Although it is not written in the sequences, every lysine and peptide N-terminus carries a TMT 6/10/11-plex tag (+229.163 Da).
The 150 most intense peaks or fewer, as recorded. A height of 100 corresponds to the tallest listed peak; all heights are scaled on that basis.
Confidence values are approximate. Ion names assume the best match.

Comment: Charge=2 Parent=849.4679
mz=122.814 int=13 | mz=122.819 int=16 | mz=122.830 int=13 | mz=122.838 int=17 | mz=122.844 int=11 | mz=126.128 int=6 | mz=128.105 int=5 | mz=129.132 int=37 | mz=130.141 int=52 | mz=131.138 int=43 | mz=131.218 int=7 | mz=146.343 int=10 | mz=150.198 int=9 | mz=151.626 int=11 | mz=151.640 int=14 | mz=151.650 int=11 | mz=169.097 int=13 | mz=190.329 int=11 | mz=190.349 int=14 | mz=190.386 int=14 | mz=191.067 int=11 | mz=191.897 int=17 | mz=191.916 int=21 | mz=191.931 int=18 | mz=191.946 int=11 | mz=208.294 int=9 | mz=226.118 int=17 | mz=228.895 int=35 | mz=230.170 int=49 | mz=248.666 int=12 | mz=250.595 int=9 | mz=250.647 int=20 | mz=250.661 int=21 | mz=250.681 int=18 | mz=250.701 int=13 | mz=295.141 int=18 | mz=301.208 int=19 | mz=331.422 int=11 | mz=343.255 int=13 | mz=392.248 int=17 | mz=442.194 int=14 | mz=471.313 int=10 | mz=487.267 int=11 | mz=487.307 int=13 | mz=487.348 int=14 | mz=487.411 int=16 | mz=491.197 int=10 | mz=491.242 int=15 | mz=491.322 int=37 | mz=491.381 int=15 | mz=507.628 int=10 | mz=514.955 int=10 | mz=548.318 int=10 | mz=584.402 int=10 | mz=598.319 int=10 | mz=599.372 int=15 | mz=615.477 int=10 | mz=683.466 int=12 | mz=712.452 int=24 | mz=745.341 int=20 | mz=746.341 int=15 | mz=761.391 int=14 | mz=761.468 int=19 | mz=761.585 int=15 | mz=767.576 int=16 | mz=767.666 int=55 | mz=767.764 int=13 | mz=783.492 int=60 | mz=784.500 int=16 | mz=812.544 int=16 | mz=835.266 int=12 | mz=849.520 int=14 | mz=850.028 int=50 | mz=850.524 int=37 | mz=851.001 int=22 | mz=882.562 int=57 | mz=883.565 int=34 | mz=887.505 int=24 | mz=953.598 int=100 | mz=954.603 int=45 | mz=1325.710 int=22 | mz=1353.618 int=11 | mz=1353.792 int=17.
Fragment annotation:
  191.067 y2 +GD
  745.341 y8
  343.255 b1 +I
  471.313 b2 +Q
  599.372 b3 +Q
  712.452 b4 +L
  783.492 b5 +A
  882.562 b6 +V
  953.598 b7 +A
  226.118 internal PAG
  442.194 internal PAGSE
  230.170 tag ion
  126.128 reporter ion
  129.132 reporter ion
  130.141 reporter ion
  131.138 reporter ion
  746.341 y8 iso1
  784.500 b5 iso1
  883.565 b6 iso1
  954.603 b7 iso1
Proposed peptide: IQQLAVAPAGSELGD (0.99)
Chemical formula: C71[13C]4H125N18[15N]O25; Calculated monoisotopic mass: 1696.9199 Da; Precursor mass error: +0.8 ppm; Bonds covered: 8 of 14; Specificity: one end was not made by the enzyme

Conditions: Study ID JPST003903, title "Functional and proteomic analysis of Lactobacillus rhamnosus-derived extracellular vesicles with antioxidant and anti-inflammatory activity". The biological material was derived from Lacticaseibacillus rhamnosus. Vesicles lysed in 8 M urea, reduced with DTT, alkylated with iodoacetamide, trypsin digested, C18 desalted, TMT 6-plex labelled and pooled; nano-LC on PepMap C18 50 cm, 180 min gradient, Orbitrap Exploris 480. Sample details: strain: BS-Pro-8 (KCTC 15876BP); material: bacterial vesicles (extracellular vesicles and cell-derived vesicles, pooled); method: TMT 6-plex, nano-LC C18, Orbitrap Exploris 480; tmt channels: extracellular vesicles and cell-derived vesicles. Protease used: trypsin. The spectra were recorded with HCD fragmentation.